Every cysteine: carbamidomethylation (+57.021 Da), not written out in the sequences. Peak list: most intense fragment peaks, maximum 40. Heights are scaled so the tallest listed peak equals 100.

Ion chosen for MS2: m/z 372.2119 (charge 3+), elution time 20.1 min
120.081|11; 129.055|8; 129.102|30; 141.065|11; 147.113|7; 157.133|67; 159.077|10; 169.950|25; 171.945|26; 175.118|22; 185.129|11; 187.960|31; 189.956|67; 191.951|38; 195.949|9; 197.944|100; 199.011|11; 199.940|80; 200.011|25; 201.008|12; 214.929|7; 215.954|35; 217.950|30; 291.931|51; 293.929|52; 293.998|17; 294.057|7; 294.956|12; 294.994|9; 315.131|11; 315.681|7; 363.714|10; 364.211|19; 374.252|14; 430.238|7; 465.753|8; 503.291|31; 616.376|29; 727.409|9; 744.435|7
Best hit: AIADQLEAKR, confident
Theoretical neutral mass: 1113.6142 Da | Mass error: -0.3 ppm | Matched intensity: 25% | Backbone bonds with an ion: 7 of 9 | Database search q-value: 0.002 | Order taken from the database: A1-I2, A8-K9
Assignments:
157.133	a2
503.291	y4
616.376	y5
175.118	y1
364.211	y6-NH3^2
374.252	y3
185.129	b2
315.131	ADQ internal
363.714	y6-H2O^2
727.409	y6-NH3
465.753	y8^2
430.238	y7^2
744.435	y6

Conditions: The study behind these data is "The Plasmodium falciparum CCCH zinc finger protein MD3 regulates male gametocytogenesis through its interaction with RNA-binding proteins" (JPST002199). Sample conditions: organism: Plasmodium falciparum. Protease for the digest: trypsin. Ion dissociation was performed by HCD.